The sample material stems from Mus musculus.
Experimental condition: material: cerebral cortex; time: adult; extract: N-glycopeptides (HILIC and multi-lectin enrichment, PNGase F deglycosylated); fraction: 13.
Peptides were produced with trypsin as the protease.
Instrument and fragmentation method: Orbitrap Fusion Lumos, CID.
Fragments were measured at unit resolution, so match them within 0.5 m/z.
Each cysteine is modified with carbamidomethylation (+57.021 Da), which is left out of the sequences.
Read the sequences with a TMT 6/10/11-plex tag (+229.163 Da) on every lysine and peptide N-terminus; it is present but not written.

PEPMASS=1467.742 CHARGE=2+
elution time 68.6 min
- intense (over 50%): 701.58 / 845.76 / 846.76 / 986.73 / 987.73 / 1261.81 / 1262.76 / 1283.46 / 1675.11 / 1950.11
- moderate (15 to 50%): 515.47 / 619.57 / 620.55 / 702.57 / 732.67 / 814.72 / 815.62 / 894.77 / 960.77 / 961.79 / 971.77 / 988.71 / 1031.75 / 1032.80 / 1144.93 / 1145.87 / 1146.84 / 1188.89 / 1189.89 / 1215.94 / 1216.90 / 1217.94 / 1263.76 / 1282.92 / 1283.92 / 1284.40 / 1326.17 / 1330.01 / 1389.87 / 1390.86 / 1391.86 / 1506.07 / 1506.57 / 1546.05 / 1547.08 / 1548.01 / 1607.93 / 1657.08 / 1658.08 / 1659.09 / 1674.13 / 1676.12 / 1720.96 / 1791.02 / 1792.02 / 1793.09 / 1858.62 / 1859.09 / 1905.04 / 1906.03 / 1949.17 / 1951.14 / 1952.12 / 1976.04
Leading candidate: DVAWLGDCDQGCLALADLLGWK
Conf.: 99%
Modified residues: only the fixed ones | Monoisotopic mass: 2933.4821 Da | Backbone bonds with an ion: 14 of 21 | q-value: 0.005 | Protein: NAD-dependent protein deacetylase sirtuin-2 (Sirt2, Q8VDQ8) | Neutral mass: 2933.469 Da | Stretches of unproven order: D1-A3, C8-D9, G11-L13, G20-K22
Peak annotations: b9 = 1261.81; b7 = 986.73; y5 = 845.76; b7 13C = 987.73; y5 13C = 846.76; b4 = 701.58; y3 = 619.57; b5 = 814.72; y6 = 960.77; y13 = 1674.13; y8 = 1144.93; b3 = 515.47; y16++ = 1032.80; b10 13C = 1390.86; y7 = 1031.75; y9 = 1215.94; b10 = 1389.87; y9 13C = 1216.90; y6 13C = 961.79; y12 = 1546.05; b14 = 1791.02; y15 = 1949.17; y3 13C = 620.55; b5 13C = 815.62; b4 13C = 702.57; y4 = 732.67